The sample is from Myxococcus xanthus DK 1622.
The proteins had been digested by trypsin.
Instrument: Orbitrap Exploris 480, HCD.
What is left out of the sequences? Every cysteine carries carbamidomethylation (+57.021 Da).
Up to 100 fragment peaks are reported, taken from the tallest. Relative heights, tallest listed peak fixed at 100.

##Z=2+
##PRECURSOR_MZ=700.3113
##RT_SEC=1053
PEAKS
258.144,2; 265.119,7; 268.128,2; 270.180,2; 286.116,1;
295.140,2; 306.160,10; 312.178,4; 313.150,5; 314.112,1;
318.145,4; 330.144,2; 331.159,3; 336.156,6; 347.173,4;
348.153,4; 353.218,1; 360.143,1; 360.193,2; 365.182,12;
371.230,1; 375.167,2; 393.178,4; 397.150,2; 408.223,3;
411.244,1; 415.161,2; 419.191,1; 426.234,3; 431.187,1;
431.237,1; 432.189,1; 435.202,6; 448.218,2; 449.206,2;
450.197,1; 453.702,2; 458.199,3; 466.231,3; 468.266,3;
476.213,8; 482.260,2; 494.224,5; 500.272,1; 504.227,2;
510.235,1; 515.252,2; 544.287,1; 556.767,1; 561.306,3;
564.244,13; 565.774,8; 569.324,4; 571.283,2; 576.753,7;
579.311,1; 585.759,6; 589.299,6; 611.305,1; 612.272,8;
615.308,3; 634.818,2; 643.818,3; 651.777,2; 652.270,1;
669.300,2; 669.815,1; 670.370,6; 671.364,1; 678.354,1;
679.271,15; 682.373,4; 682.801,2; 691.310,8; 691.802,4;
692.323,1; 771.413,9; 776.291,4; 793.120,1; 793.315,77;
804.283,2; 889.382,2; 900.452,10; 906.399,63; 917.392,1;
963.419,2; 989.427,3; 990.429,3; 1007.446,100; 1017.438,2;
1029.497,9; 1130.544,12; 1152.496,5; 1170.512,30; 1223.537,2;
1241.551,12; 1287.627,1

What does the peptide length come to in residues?
Residues: 12.

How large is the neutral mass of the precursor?
From (m/z − 1.00728) × 2 we get 1398.608 Da.

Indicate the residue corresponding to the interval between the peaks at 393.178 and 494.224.
The spacing comes out at 101.046. That corresponds to threonine (T), residue mass 101.048.

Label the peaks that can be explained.
y2 306.160
y3 435.202
y4 564.244
y5 679.271
y6 793.315
y7 906.399
y7++ 453.702
y8 1007.446
y8++ 504.227
y9 1170.512
y9++ 585.759
y10 1241.551
b4 393.178
b5 494.224
y6-NH3 776.291
y8-H2O 989.427
y8-NH3 990.429
y9-H2O 1152.496
y9-H2O++ 576.753
y10-H2O 1223.537
y10-H2O++ 612.272
b4-H2O 375.167
b5-H2O 476.213
b6-H2O 589.299
a4 365.182
a5 466.231
precursor-H2O++ 691.310
precursor-NH3++ 691.802
int YT 265.119
int TAY-H2O 318.145
int TAY 336.156

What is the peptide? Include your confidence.
1) GTAYTINDEEMR	firm, 99%

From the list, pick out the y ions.
y2, y3, y4, y5, y6, y7, y8, y9 and y10.

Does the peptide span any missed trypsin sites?
The peptide contains none.

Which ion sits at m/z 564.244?
You are looking at y4 at m/z 564.244, which corresponds to the last 4 residues (EEMR), charge 1+.